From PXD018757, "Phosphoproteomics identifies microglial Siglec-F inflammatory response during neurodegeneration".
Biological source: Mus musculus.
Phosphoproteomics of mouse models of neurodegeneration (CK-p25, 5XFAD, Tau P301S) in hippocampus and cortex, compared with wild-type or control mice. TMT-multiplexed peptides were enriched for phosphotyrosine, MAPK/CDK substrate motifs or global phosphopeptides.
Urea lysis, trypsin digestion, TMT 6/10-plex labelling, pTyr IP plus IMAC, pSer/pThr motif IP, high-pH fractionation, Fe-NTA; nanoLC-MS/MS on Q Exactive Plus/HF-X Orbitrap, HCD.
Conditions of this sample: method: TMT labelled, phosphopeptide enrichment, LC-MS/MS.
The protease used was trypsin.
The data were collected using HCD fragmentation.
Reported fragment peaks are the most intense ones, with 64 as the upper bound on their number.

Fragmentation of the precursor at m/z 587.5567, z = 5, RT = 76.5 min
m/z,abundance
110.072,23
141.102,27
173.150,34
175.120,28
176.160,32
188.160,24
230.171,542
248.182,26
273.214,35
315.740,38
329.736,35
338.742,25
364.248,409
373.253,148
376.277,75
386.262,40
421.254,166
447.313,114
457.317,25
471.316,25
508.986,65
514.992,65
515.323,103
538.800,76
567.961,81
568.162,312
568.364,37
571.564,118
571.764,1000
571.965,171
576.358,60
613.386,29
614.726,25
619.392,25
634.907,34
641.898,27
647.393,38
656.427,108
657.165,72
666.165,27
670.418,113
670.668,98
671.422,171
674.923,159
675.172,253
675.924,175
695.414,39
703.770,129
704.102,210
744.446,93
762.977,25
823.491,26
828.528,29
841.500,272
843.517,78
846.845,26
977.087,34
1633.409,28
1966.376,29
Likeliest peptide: [TMT6plex]-AK[TMT6plex]S[Phospho]PVK[TMT6plex]EDIK[TMT6plex]PPAEAK[TMT6plex]
Chance of being right: 99%
Modified residues: a TMT 6/10/11-plex tag on the N-terminus, a TMT 6/10/11-plex tag on K2, phosphorylation on S3, a TMT 6/10/11-plex tag on K6, a TMT 6/10/11-plex tag on K10 and a TMT 6/10/11-plex tag on K16 | Calculated mass: 2932.7377 Da | Precursor mass error: +3.2 ppm | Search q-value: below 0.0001 | Protein match: Neurofilament heavy polypeptide (Nefh, P19246) | Residues: 793-808 | Neutral mass: 2932.747 Da | Order taken from the database: A1-K2, V5-D8, I9-K10
Assigned peaks: 230.171 -> intact tag, 364.248 -> b3-H3PO4^2+, 841.500 -> y6, 704.102 -> y13^3+ M+1, 671.422 -> y12^3+, 421.254 -> y6^2+, 703.770 -> y13^3+, 447.313 -> y2, 656.427 -> y8^2+, 744.446 -> y5, 567.961 -> precursor-H3PO4^5+, 376.277 -> y1, 576.358 -> y3, 647.393 -> y4, 329.736 -> b2^2+, 273.214 -> a1, 823.491 -> y6-H2O, 762.977 -> b8-H3PO4^2+